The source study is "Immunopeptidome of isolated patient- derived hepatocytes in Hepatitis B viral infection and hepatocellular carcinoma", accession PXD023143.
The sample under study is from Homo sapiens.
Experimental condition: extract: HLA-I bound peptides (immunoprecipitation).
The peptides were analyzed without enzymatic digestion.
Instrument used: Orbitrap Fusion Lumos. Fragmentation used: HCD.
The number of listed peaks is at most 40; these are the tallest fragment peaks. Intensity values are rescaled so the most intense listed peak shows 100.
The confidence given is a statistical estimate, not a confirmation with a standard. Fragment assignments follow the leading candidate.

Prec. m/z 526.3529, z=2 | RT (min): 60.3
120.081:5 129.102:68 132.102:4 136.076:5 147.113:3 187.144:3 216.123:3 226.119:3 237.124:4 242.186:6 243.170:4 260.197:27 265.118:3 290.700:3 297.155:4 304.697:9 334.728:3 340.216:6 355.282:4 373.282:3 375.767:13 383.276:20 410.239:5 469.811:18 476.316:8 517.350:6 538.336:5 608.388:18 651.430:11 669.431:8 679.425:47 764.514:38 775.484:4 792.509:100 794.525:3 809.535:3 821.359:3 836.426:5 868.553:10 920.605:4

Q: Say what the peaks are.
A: b7 (792.509) | b6 (679.425) | a7 (764.514) | y2 (260.197) | b3 (383.276) | b5 (608.388) | a6 (651.430) | b5^2 (304.697) | y6 (669.431) | y2-H2O (242.186) | b6^2 (340.216) | precursor-H2O^2 (517.350) | int. PQALK (538.336) | int. IPQA (410.239) | y1 (132.102) | y2-NH3 (243.170) | a3 (355.282) | int. PQA (297.155) | b7-NH3 (775.484) | b8 (920.605) | int. PQ (226.119) | y3 (373.282)

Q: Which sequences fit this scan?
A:
- RLIPQALKI | firm, 99%

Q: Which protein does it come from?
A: Metalloendopeptidase OMA1, mitochondrial (OMA1, Q96E52), residues 451 to 459.